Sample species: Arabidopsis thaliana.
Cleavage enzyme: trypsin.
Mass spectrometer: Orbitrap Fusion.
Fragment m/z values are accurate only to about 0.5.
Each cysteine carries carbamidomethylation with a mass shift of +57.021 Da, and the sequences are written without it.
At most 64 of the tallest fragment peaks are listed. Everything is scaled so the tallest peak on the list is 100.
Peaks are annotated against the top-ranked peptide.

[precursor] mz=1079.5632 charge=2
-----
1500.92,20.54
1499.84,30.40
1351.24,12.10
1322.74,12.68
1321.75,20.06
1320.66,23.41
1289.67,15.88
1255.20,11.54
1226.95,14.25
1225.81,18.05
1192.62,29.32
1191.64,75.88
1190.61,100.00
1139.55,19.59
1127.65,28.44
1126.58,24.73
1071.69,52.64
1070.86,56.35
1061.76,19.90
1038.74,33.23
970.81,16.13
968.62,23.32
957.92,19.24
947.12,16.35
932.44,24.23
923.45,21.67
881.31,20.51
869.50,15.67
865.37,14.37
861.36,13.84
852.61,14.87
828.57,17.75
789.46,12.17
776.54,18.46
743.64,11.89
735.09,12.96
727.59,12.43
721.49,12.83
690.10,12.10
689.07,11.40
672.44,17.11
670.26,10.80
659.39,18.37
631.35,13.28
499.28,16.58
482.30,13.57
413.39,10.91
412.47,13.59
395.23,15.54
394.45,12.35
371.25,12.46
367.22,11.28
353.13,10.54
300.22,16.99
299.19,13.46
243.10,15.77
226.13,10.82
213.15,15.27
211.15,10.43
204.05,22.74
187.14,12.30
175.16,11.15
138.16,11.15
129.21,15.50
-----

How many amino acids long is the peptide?
Length: 19 residues.

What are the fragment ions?
175.16: y1 +R; 776.54: y6; 923.45: y7 +M(+15.99); 1190.61: y10 +PGI; 1289.67: y11 +V; 1499.84: y13 +PI; 299.19: b3 +QIG; 499.28: b5 +IS; 659.39: b6 +C; 869.50: b8 +PI; 968.62: b9 +V; 395.23: b4-NH3; 482.30: b5-NH3; 631.35: a6; 1070.86: precursor-H2O++; 1191.64: y10 isotope; 1500.92: y13 isotope

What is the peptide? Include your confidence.
* QIGISCPIVPGIM(+15.99)PINNYR: 99%

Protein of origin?
Methylenetetrahydrofolate reductase (NADH) 2 (MTHFR2, O80585), residues 210 to 228.

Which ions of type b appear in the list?
b3, b5, b6, b8 and b9.

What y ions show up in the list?
y1, y6, y7, y10, y11 and y13.